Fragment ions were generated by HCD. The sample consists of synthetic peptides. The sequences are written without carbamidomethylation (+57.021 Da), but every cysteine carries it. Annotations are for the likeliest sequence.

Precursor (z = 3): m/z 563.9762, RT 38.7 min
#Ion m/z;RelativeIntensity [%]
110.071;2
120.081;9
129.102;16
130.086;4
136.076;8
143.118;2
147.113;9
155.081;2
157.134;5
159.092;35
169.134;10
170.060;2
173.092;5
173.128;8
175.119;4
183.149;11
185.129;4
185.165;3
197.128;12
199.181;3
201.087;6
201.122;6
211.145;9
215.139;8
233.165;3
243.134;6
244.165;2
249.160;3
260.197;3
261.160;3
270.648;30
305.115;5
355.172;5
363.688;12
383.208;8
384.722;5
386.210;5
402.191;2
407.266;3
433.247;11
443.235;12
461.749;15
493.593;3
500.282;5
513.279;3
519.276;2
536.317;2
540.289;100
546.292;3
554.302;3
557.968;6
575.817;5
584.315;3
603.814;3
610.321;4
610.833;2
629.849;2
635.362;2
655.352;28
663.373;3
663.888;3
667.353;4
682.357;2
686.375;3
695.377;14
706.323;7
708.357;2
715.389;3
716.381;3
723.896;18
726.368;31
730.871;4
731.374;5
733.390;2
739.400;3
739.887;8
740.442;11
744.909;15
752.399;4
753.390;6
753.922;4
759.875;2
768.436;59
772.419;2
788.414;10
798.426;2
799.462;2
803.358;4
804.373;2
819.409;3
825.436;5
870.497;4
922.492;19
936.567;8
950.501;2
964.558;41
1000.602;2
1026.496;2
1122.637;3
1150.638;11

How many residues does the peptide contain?
Its length is 17 residues.

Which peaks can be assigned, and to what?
[(175.119, "y1"), (386.210, "y4"), (443.235, "y5"), (540.289, "y6"), (270.648, "y6++"), (726.368, "y7"), (363.688, "y7++"), (825.436, "y8"), (922.492, "y9"), (461.749, "y9++"), (682.357, "y14++"), (513.279, "b5"), (584.315, "b6"), (655.352, "b7"), (768.436, "b8"), (384.722, "b8++"), (433.247, "b9++"), (964.558, "b10"), (1150.638, "b11"), (575.817, "b11++"), (355.172, "y7-NH3++"), (143.118, "a2"), (740.442, "a8"), (936.567, "a10"), (1122.637, "a11"), (557.968, "p-H2O+++"), (155.081, "int. PG"), (157.134, "int. AL-CO"), (169.134, "int. PV-CO"), (183.149, "int. LP-CO"), (185.129, "int. AL"), (197.128, "int. PV"), (211.145, "int. LP"), (383.208, "int. PVW"), (159.092, "immonium W")]

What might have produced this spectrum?
* AVRADAALPVWPGGPGR | 99%

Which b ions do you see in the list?
b5, b6, b7, b8, b9, b10 and b11.

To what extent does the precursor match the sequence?
Theoretical m/z 563.9776; mass error -2.5 ppm.

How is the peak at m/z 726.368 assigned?
Ion y7 is the peak at m/z 726.368: the last 7 residues (WPGGPGR), charge 1+.

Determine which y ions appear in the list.
y1, y4, y5, y6, y7, y8, y9 and y14.